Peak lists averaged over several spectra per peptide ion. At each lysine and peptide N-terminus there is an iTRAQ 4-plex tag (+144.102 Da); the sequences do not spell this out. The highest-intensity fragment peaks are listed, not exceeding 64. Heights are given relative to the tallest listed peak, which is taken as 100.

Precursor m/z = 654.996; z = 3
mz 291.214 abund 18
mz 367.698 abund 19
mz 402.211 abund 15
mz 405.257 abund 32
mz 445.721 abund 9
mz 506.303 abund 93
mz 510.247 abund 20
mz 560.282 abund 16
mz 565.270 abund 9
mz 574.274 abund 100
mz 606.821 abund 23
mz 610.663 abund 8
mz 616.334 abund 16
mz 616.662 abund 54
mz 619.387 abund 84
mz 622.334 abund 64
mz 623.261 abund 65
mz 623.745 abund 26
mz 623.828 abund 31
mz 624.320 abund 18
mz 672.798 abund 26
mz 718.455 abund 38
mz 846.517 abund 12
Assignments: y1+ at 291.214, y2+ at 405.257, y3+ at 506.303, y4+ at 619.387, y5+ at 718.455, y6+ at 846.517, b8++ at 623.261, b9++ at 672.798, b5-H3PO4++ at 402.211, b6-H3PO4++ at 445.721, b7-H3PO4++ at 510.247, b8-H3PO4++ at 574.274, p-H3PO4+++ at 622.334
Candidate peptides:
1) KDS(+79.97)DSSEQVLTNK [0.60]
2) KDSDS(+79.97)SEQVLTNK [0.35]
3) KDSDSS(+79.97)EQVLTNK [0.05]

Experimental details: The sample derives from Plasmodium falciparum. Fragmentation | HCD.